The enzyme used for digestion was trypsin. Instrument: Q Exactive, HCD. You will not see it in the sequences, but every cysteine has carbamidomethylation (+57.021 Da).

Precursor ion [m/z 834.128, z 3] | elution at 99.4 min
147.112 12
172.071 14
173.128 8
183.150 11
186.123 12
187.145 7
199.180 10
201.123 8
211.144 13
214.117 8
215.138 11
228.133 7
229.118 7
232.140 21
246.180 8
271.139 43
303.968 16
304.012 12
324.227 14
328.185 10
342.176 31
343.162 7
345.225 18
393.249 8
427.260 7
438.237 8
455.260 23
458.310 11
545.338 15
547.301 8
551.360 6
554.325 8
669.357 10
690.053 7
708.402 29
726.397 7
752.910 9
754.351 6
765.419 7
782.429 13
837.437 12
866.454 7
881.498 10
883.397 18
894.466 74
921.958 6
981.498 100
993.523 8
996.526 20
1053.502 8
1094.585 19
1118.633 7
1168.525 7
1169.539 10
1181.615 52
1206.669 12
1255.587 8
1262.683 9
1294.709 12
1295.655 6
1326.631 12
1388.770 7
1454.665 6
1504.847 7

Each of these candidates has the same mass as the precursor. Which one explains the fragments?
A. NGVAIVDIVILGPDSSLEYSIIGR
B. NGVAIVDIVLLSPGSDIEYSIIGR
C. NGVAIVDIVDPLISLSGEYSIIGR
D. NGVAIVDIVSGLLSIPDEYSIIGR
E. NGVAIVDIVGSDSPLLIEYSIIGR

C, namely NGVAIVDIVDPLISLSGEYSIIGR.

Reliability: 99%
Explained peaks:
y2 232.140
y3 345.225
y4 458.310
y5 545.338
y6 708.402
y7 837.437
y8 894.466
y9 981.498
y10 1094.585
y11 1181.615
y12 1294.709
y14 1504.847
y14++ 752.910
b2 172.071
b3 271.139
b4 342.176
b5 455.260
b6 554.325
b7 669.357
b8 782.429
b9 881.498
b10 996.526
b12 1206.669
b5-NH3 438.237
b8-NH3 765.419
b14-H2O 1388.770
int(IS-CO) 173.128
int(PL-CO) 183.150
int(IS) 201.123
int(PL) 211.144
int(GVA) 228.133
int(DI) 229.118
int(PLI) 324.227
int(IVD) 328.185